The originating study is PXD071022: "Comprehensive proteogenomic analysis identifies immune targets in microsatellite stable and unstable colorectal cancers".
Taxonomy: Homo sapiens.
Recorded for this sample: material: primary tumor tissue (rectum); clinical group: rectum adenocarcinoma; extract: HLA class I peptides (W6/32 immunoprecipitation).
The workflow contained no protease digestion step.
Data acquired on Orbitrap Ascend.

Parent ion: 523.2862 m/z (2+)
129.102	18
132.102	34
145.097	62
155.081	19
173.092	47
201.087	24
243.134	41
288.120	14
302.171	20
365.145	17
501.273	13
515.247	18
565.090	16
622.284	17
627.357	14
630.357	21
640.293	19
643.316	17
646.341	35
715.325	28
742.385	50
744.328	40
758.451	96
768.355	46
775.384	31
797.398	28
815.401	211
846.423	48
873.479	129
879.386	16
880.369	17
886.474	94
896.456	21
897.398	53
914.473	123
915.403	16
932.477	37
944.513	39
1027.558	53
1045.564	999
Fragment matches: 132.102 (y1), 145.097 (a2), 155.081 (b2-H2O), 173.092 (b2), 288.120 (b3), 630.357 (y5), 758.451 (y6), 815.401 (b7), 873.479 (y7), 886.474 (a8), 896.456 (b8-H2O), 914.473 (b8), 944.513 (y8), 1045.564 (p)
Peptide call: TADKRQDVL
Conf.: 0.99
Alternative assignments: none close
PTMs: none
Mass error: +1.4 ppm
Matched intensity: 72%
Backbone bonds with an ion: 6 of 8
Species: Homo sapiens
Observed mass: 1044.558 Da
Residues whose order the peaks leave open: R5-D7